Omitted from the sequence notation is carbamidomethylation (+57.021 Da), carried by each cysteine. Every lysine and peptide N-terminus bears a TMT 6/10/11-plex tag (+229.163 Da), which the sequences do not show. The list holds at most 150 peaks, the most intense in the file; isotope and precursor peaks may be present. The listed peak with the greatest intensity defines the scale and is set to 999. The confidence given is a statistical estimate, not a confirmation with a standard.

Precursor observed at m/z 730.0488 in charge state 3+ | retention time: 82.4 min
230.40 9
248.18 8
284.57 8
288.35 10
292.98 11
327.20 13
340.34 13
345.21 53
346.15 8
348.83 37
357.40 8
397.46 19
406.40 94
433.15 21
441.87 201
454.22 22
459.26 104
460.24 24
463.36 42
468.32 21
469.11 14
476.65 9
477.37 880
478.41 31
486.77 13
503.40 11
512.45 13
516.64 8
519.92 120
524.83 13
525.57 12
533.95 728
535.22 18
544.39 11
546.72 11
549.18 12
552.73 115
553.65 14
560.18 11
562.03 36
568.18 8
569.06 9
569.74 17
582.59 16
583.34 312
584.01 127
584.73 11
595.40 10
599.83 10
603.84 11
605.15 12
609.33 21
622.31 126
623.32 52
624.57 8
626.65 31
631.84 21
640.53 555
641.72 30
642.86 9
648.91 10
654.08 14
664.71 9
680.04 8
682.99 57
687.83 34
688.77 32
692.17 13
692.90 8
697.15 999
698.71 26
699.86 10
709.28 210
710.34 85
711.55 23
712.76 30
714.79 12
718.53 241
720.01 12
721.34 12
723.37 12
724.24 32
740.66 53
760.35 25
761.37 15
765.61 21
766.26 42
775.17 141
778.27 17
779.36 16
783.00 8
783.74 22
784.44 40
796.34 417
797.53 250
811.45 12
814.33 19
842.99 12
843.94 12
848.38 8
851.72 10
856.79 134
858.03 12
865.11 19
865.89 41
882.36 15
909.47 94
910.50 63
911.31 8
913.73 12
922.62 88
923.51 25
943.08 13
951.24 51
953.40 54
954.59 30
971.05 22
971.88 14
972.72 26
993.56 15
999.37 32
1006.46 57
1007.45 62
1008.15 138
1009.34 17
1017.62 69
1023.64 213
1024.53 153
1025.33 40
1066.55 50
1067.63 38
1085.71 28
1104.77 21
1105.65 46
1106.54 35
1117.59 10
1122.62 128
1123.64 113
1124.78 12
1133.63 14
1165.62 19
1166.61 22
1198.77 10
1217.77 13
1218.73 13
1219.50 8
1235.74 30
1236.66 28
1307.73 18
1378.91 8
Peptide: SHNQDAAIVNLSSYNGIR
Probability correct: 0.99
Runners-up: -
Elemental formula: C90[13C]4H151N28[15N]O31 | Monoisotopic mass: 2187.1235 Da | Error: +0.5 ppm | Explained intensity: 70% | Backbone bonds with an ion: 13 of 17 | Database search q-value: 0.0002 | Neutral mass: 2187.125 Da | Residues whose order the peaks leave open: S1-H2, N3-D5, G16-I17
Matched peaks: 697.15 = b11^2+, 477.37 = b7^2+, 533.95 = b8^2+, 640.53 = b10^2+, 796.34 = y7, 583.34 = b9^2+, 797.53 = y7 M+1, 1023.64 = y9, 709.28 = y6, 441.87 = b6^2+, 1024.53 = y9 M+1, 775.17 = b13-H2O^2+, 1122.62 = y10, 622.31 = y5, 552.73 = y10-H2O^2+, 1123.64 = y10 M+1, 459.26 = y4, 909.47 = y8, 406.40 = b5^2+, 922.62 = b15^2+, 710.34 = y6 M+1, 910.50 = y8 M+1, 1007.45 = b17^2+, 1006.46 = y9-NH3, 953.40 = b7, 345.21 = y3, 623.32 = y5 M+1, 1066.55 = b8, 1067.63 = b8 M+1, 562.03 = y10^2+, 954.59 = b7 M+1, 1235.74 = y11, 1236.66 = y11 M+1, 460.24 = y4 M+1, 454.22 = b2

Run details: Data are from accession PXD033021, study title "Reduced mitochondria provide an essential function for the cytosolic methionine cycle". The sample is from Paratrimastix pyriformis. Digested with trypsin. MS2 spectra: CID, acquired on Orbitrap Fusion. Fragment masses are of low resolution, good to about 0.5 m/z.